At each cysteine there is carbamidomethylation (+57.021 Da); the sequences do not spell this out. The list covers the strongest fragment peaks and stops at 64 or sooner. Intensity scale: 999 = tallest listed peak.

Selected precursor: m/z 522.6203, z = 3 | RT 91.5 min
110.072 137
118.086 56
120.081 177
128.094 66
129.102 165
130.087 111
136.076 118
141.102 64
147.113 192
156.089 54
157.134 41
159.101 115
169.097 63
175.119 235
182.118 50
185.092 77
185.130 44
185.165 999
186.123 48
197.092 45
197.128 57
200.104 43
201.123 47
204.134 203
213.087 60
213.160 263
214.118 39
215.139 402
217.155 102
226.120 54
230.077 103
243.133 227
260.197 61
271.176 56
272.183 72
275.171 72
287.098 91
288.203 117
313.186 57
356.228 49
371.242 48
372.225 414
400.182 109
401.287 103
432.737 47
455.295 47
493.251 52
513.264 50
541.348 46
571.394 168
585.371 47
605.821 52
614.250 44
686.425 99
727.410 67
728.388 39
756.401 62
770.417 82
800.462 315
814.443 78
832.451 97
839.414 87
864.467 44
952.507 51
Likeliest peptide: LELAQFHGQGIPAGK (confidence 0.99)
Precursor error: +1.8 ppm
Bonds covered: 8 of 14
Observed mass: 1564.839 Da
Interpreted peaks:
| m/z | ion |
|---|---|
| 110.072 | imm(H) |
| 120.081 | imm(F) |
| 129.102 | y1-H2O |
| 130.087 | y1-NH3 |
| 147.113 | y1 |
| 186.123 | y2-H2O |
| 204.134 | y2 |
| 215.139 | a2 |
| 226.120 | internal-PAG |
| 243.133 | b2 |
| 275.171 | y3 |
| 313.186 | internal-LAQ |
| 372.225 | y4 |
| 432.737 | y9 2+ |
| 605.821 | y12 2+ |
| 727.410 | y8 |
| 864.467 | y9 |

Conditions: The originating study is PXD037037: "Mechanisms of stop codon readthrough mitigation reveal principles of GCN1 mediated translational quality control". The study covers Caenorhabditis elegans and Homo sapiens. The protein sample was treated with trypsin for digestion. The fragmentation method was HCD, and the measurements were made on Q Exactive HF.